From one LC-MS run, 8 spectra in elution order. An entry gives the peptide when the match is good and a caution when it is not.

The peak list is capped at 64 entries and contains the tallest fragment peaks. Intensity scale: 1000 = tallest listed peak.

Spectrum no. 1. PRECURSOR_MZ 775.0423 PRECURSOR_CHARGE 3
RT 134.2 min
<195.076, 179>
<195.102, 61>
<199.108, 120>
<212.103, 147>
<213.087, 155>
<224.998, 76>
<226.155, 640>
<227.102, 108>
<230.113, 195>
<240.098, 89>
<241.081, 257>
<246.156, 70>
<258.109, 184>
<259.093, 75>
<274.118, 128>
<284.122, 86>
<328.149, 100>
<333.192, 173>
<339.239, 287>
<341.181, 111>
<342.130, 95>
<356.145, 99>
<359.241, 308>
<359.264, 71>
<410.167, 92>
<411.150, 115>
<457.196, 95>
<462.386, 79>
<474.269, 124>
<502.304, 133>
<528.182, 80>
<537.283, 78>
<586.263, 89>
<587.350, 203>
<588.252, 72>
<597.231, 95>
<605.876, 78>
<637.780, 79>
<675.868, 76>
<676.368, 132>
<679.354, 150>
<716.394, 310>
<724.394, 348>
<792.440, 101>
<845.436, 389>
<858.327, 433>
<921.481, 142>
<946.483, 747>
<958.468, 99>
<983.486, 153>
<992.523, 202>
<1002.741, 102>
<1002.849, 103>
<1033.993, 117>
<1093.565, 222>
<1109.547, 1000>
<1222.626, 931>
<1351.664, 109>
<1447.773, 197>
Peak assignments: 246.16 [y2 +AR], 359.24 [y3 +I], 474.27 [y4 +D], 587.35 [y5 +L], 716.39 [y6 +E], 845.44 [y7 +E], 946.48 [y8 +T], 1109.55 [y9 +Y], 1222.63 [y10 +L], 675.87 [y11++ +K], 1447.77 [y12 +P], 724.39 [y12++], 258.11 [b2 +QE], 240.10 [b2-H2O], 241.08 [b2-NH3], 342.13 [b3-NH3], 858.33 [b7-H2O], 230.11 [a2], 213.09 [internal DP], 226.16 [internal PK], 259.09 [internal EE], 274.12 [internal SW], 339.24 [internal PKL], 341.18 [internal DPK], 502.30 [internal PKLY]
Proposed peptide: QETSWEDPKLYTEELDIAR
Match confidence: 0.99
Likely co-fragmented peptide: TPEETAELAAGFWK/2 at m/z 775.38, with 199.11 [b2], 328.15 [b3], 333.19 [y2], 457.20 [b4], 537.28 [y4], 679.35 [y6], 792.44 [y7], 921.48 [y8], 992.52 [y9], 1093.57 [y10]

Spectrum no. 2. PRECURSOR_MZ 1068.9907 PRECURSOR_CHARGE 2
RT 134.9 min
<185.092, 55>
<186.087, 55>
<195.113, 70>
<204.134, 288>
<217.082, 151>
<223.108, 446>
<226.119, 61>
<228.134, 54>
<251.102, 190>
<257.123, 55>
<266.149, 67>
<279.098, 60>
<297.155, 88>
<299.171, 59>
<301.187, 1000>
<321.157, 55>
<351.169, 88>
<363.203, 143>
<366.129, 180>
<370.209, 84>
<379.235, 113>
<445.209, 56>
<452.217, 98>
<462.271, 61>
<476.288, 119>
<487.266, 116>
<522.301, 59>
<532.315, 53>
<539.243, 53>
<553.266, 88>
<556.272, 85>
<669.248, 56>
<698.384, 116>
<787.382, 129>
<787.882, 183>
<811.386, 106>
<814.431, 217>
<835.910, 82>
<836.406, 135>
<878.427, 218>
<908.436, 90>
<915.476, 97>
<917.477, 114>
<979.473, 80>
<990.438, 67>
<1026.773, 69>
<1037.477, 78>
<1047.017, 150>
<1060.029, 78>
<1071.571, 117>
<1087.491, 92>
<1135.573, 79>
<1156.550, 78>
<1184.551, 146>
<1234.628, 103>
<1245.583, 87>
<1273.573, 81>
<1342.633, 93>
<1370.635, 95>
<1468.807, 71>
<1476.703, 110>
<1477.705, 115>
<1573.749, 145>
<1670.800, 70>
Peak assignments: 204.13 [y2 +GK], 301.19 [y3 +P], 487.27 [y4 +W], 1476.70 [y13], 1573.75 [y14 +P], 787.38 [y14++], 1670.80 [y15 +P], 835.91 [y15++], 251.10 [b2 +SY], 366.13 [b3 +D], 223.11 [a2], 266.15 [internal PPA], 363.20 [internal PPPA], 379.24 [internal PPAL], 476.29 [internal PPPAL], 787.88 [y14++ iso1], 836.41 [y15++ iso1], 1477.71 [y13 iso1]
Proposed peptide: SYDTPPPALTESDEFWPGK
Match confidence: 0.90
Likely co-fragmented peptide: VALGGAQELYGVTPDLTTM(+15.99)GK/2 at m/z 1069.04, with 351.17 [y3], 452.22 [y4], 553.27 [y5], 878.43 [y8], 979.47 [y9], 1135.57 [y11]

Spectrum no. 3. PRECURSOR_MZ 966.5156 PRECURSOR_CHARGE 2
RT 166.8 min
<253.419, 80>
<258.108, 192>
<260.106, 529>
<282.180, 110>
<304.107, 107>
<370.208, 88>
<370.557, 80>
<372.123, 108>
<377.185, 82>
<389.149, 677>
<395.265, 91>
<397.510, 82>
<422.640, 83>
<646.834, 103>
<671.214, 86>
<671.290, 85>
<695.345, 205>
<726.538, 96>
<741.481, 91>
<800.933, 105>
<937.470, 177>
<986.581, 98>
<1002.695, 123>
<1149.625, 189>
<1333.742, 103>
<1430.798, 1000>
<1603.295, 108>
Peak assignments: 695.35 [y6], 937.47 [y8 +LE], 1149.63 [y10 +LV], 1333.74 [y12 +AI], 1430.80 [y13 +P], 260.11 [b2 +MQ], 389.15 [b3 +E], 372.12 [b3-NH3], 258.11 [internal QE], 282.18 [internal IPA], 395.27 [internal IPAI]
Proposed peptide: MQEIPAILVLENGSVYR
Match confidence: 0.90

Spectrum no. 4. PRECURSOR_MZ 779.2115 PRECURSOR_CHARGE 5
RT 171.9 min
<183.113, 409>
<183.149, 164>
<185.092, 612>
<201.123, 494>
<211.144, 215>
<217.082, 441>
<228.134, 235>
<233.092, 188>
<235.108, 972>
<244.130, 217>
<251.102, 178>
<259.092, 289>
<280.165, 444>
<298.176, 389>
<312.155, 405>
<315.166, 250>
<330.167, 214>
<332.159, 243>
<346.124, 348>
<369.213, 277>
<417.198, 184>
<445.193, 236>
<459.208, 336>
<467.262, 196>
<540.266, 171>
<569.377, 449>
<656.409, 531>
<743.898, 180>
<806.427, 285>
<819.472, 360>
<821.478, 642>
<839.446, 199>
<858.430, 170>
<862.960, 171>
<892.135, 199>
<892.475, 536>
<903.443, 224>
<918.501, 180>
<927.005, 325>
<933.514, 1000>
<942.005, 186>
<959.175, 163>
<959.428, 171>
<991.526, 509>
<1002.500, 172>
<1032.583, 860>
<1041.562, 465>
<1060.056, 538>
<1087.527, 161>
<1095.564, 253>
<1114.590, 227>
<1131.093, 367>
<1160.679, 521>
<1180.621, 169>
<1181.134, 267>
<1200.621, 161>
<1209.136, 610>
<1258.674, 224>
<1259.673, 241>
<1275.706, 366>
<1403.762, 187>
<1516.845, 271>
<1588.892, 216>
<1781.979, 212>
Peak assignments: 569.38 [y5], 656.41 [y6 +S], 819.47 [y7 +Y], 933.51 [y8 +N], 467.26 [y8++], 1032.58 [y9 +V], 1160.68 [y10 +K], 1275.71 [y11 +D], 1403.76 [y12 +Q], 1516.85 [y13 +L], 1781.98 [y16 +GHA], 927.01 [y17++ +A], 991.53 [y18++ +E], 1060.06 [y19++ +H], 1095.56 [y20++ +A], 1131.09 [y21++ +A], 1180.62 [y22++ +V], 1209.14 [y23++ +G], 806.43 [y23+++], 1258.67 [y24++ +V], 839.45 [y24+++], 892.14 [y26+++ +AS], 201.12 [b2 +LS], 330.17 [b3 +E], 459.21 [b4 +E], 183.11 [b2-H2O], 312.16 [b3-H2O], 540.27 [b5-H2O], 903.44 [b8-H2O], 1087.53 [b10-H2O], 1200.62 [b11-H2O], 183.15 [internal LP-CO], 185.09 [internal PS], 211.14 [internal LP], 217.08 [internal SE], 228.13 [internal GVA], 233.09 [internal YS-H2O], 244.13 [internal DK], 251.10 [internal YS], 259.09 [internal EE], 280.17 [internal SLP-H2O], 298.18 [internal SLP], 315.17 [internal ASVG], 346.12 [internal SEE], 369.21 [internal PSIA], 445.19 [internal SEEV], 892.48 [y26+++ iso1]
Proposed peptide: LSEEVYSLPSIASVGVAAHEAGHALQDKVNYSPLAIR
Match confidence: 0.99

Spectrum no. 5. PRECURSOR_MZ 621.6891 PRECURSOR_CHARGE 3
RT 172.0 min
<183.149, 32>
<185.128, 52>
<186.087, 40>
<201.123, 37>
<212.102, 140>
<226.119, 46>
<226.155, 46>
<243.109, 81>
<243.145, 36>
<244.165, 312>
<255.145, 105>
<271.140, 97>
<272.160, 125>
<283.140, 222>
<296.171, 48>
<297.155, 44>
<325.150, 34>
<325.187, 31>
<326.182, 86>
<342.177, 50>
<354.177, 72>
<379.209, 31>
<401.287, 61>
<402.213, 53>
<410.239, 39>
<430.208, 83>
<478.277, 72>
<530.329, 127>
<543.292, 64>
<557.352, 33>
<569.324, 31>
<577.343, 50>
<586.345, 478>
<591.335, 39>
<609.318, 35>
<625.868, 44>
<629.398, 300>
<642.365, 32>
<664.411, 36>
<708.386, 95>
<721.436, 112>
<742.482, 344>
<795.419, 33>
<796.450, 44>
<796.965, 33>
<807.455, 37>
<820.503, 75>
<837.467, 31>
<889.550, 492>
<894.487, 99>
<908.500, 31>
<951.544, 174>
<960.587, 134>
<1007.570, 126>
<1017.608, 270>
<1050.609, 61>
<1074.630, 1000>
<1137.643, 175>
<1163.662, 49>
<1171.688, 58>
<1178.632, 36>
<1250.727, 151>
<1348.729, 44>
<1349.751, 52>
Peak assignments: 244.17 [y2 +PK], 664.41 [y6], 721.44 [y7 +G], 820.50 [y8 +V], 951.54 [y9 +M], 1050.61 [y10 +V], 1137.64 [y11 +S], 569.32 [y11++], 1250.73 [y12 +L], 625.87 [y12++], 796.45 [y16++], 272.16 [b3 +SAI], 226.16 [y2-H2O], 325.19 [b4-H2O], 243.11 [internal ANG], 271.14 [internal NGV], 342.18 [internal ANGV], 379.21 [internal GHLA]
Proposed peptide: SAIANGVLSVMVGHLAVPK
Match confidence: 0.99

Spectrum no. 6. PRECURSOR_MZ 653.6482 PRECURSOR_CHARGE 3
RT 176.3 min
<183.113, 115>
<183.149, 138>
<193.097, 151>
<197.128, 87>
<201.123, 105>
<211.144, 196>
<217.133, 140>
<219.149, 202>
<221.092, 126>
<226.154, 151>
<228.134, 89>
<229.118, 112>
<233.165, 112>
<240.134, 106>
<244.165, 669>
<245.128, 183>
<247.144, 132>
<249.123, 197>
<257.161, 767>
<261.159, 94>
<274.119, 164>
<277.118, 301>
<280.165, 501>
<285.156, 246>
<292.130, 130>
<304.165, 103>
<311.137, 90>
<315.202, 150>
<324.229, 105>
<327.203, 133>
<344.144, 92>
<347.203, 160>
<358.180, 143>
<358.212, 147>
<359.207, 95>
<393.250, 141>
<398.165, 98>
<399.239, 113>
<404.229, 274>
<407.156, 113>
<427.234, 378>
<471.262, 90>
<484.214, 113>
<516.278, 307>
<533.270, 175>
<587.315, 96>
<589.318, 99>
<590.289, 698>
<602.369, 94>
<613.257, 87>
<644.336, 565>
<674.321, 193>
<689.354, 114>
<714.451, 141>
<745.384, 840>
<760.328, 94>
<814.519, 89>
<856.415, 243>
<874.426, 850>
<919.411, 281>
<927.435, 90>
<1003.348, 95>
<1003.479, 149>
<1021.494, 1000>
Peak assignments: 347.20 [y3 +ATR], 533.27 [y5 +AD], 590.29 [y6 +G], 689.35 [y7 +V], 919.41 [y9 +DD], 927.44 [b9]
Proposed peptide: GNADLLDDLIDDVGADATR
Match confidence: 0.90

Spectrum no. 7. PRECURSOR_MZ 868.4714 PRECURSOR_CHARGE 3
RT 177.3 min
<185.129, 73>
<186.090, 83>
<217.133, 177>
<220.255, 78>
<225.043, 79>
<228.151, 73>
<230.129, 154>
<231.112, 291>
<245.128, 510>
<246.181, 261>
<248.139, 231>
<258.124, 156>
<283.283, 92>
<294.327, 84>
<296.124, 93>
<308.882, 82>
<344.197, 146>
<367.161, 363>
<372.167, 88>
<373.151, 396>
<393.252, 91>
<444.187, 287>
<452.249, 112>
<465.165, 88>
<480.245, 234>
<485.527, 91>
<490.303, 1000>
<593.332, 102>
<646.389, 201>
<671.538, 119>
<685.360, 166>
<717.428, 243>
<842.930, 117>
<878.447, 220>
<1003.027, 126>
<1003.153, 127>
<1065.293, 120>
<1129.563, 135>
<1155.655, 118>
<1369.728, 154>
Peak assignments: 246.18 [y2 +VK], 393.25 [y3 +F], 490.30 [y4 +P], 646.39 [y6 +GV], 717.43 [y7 +A], 258.12 [b2-H2O], 372.17 [b3-H2O], 373.15 [b3-NH3], 444.19 [b4-NH3], 842.93 [b15-H2O++], 878.45 [b16-H2O++], 248.14 [a2], 185.13 [internal AI], 217.13 [internal PF-CO], 245.13 [internal PF], 344.20 [internal VPF]
Proposed peptide: QFNAIFRPLITDNGDALAGVPFVK
Match confidence: 0.60

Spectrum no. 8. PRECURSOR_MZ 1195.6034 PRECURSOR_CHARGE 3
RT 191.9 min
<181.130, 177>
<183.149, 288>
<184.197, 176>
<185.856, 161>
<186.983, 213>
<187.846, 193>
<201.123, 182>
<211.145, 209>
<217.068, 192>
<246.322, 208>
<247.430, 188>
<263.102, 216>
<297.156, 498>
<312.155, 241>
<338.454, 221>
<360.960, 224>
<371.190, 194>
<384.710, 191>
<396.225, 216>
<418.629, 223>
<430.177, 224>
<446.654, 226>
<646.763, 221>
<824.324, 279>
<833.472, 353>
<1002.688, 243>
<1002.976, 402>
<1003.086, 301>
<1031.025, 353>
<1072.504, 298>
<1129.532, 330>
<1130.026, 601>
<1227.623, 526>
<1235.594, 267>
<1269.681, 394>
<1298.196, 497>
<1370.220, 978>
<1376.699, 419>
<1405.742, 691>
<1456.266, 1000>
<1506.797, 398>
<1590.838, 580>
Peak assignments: 833.47 [y7], 1269.68 [y24++], 1298.20 [y25++ +G], 1370.22 [y27++ +GS], 1405.74 [y28++ +A], 1456.27 [y29++ +T], 1506.80 [y30++ +T], 1590.84 [y32++ +PA], 371.19 [internal PATT]
Proposed peptide: ETSSPATTAGSGAIVNLSTLSASVSYALDLFGGQRR
Match confidence: 0.60

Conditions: Sample: Chlorobaculum tepidum TLS. Label-free proteomics of the green sulfur bacterium Chlorobaculum tepidum at different metabolic states: sulfur production (10 h), start (20 h) and end (40 h) of sulfur consumption after incubation. Whole cell lysates and purified extracellular sulfur globules were analysed. The sample: material: whole cell lysate; time: 40 hours post incubation. enzyme=trypsin. MS/MS fragmentation: HCD.